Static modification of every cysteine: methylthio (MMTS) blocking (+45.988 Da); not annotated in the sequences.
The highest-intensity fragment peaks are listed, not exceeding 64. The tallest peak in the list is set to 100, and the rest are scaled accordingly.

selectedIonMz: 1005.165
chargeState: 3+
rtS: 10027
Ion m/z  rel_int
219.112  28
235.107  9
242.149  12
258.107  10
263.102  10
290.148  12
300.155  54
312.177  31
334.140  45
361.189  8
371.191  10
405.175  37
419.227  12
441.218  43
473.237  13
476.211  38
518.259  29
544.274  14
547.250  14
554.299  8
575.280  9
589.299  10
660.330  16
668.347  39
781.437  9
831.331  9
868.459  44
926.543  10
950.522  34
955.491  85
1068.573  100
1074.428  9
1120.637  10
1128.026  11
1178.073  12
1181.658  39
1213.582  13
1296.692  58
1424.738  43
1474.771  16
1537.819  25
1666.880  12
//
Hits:
* LADFAAAVSAGEEDELQDILSSLNIEHR (secure)
Modified residues: none; Calculated monoisotopic mass: 3012.4676 Da; Matched intensity: 80%; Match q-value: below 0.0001; Observed mass: 3012.473 Da; Order not shown by the fragments: L1-D3, F4-A5, S9-D14, H27-R28
Peaks accounted for: 219.112 internal FA; 235.107 internal DF-CO; 242.149 internal LQ; 258.107 internal AGE; 263.102 internal DF; 290.148 internal FAA; 300.155 b3; 312.177 y2; 334.140 internal ADF; 361.189 internal FAAA; 371.191 internal ELQ; 405.175 internal ADFA; 441.218 y3; 518.259 b5; 554.299 y4; 589.299 b6; 660.330 b7; 668.347 y5; 781.437 y6; 868.459 y7; 955.491 y8; 1068.573 y9; 1128.026 y20++; 1181.658 y10; 1296.692 y11; 1424.738 y12; 1537.819 y13; 1666.880 y14

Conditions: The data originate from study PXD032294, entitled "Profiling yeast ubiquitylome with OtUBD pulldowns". Sampled organism(s): Saccharomyces cerevisiae. Experimental condition: material: whole cell lysate, affinity pulldown eluate; medium: YPD; time: mid-exponential phase. The peptides come from proteins digested with trypsin. Acquired on Q Exactive.